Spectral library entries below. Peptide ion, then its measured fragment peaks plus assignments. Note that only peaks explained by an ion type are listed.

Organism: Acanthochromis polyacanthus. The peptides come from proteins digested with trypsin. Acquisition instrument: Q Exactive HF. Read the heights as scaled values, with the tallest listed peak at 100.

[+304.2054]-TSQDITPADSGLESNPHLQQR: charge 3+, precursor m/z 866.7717
110.072(11) [imm(H)]
141.103(18) [internal PA-CO]
169.098(13) [internal PA]
175.119(25) [y1]
235.119(18) [internal PH]
284.124(54) [internal PAD]
303.177(19) [y2]
406.259(22) [b1]
428.178(10) [internal ESNP]
431.236(36) [y3]
493.285(11) [b2]
544.322(43) [y4]
621.347(15) [b3]
681.381(17) [y5]
736.377(97) [b4]
778.433(100) [y6]
849.461(49) [b5]
892.476(20) [y7]
932.497(36) [b6-H2O]
950.510(83) [b6]
979.508(42) [y8]
1108.548(36) [y9]
1233.623(11) [b9]
1278.667(11) [y11]
1365.681(15) [y12]
1377.668(10) [b11]
1648.801(16) [y15]
Conf.: very high, 99%